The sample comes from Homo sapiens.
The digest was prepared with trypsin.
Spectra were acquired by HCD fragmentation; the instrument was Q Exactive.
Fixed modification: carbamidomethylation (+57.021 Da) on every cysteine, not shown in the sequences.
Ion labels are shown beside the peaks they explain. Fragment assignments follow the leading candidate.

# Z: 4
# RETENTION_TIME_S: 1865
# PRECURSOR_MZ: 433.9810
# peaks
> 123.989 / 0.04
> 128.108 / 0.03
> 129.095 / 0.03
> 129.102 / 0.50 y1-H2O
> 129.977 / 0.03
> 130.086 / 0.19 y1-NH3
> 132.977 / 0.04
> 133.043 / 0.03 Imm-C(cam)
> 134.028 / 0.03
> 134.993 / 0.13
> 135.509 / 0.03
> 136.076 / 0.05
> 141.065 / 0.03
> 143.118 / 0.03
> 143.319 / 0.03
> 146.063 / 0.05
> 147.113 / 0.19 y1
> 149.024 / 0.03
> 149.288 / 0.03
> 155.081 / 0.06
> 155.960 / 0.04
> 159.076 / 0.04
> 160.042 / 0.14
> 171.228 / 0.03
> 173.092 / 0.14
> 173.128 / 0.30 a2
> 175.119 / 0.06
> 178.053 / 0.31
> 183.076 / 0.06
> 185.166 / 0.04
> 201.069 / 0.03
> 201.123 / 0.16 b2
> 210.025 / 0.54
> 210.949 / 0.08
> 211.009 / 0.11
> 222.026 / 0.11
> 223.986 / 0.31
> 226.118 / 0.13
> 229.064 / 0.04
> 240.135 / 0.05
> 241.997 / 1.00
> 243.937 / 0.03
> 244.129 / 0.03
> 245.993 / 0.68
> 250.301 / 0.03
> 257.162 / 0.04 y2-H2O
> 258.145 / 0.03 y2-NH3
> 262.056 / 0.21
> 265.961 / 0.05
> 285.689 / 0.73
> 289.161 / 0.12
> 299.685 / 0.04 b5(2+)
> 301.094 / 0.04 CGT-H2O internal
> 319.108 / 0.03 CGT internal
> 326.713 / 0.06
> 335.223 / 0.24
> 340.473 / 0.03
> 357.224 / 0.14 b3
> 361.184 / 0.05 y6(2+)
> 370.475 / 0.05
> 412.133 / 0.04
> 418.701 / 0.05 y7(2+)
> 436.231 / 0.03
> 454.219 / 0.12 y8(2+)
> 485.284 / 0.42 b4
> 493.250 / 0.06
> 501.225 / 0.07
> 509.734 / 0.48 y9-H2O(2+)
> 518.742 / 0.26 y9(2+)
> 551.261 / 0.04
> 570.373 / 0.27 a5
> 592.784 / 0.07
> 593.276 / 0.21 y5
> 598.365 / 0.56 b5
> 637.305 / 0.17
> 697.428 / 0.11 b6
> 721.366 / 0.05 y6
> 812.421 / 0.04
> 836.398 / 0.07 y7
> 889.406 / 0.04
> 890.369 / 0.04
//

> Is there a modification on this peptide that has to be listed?
Nope.

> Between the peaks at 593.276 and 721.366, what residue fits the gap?
They sit 128.090 apart, and that matches lysine (K) (residue mass 128.095).

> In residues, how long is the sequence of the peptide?
15 residues in total.

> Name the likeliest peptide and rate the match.
- SLRQLVEADKCGTQK (near certain)